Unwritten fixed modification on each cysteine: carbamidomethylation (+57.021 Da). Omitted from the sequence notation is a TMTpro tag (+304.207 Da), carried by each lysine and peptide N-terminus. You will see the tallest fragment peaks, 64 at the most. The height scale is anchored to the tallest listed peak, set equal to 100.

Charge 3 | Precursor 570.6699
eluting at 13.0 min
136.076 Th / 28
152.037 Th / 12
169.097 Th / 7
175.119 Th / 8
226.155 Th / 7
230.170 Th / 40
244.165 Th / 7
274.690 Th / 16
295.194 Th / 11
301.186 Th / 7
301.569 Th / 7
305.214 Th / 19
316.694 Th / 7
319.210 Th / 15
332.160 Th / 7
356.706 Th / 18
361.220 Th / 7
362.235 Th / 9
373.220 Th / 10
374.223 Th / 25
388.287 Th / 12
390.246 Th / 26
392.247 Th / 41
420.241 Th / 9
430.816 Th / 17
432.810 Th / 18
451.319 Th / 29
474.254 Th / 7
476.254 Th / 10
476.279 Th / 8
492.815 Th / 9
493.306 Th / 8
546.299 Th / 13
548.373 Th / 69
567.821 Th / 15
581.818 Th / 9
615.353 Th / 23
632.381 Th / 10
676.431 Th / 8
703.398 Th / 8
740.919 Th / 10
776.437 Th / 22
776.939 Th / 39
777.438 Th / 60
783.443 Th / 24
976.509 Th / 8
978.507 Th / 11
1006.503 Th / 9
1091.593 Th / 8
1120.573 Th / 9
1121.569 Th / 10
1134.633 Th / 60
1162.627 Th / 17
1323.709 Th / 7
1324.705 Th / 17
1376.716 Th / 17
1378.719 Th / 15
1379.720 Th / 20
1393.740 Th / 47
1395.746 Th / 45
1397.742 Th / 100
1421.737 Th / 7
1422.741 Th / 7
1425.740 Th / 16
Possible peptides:
1) GNRPAYAGAPK	secure, 99%
PTMs: only the fixed ones
Calculated mass: 1708.9870 Da
Error: +0.5 ppm
Intensity explained: 32%
Observed mass: 1708.988 Da
Peak identities: 136.076 [Imm-Y] | 274.690 [y2++] | 305.214 [cleaved tag] | 316.694 [b3++] | 332.160 [internal-PAY] | 356.706 [b4-NH3++] | 362.235 [b1] | 451.319 [y1] | 476.279 [b2] | 546.299 [b8++] | 548.373 [y2] | 581.818 [b9++] | 615.353 [b3-NH3] | 632.381 [b3] | 676.431 [y4] | 783.443 [b5-NH3] | 1091.593 [b8] | 1134.633 [a9] | 1162.627 [b9]

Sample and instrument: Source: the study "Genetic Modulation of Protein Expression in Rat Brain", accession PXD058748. The sample material stems from Rattus norvegicus. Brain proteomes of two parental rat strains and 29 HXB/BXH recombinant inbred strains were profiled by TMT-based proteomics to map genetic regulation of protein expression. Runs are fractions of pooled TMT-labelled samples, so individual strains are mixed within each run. The sample: material: whole brain. Proteins were proteolysed with trypsin. Setup: Orbitrap Fusion, HCD.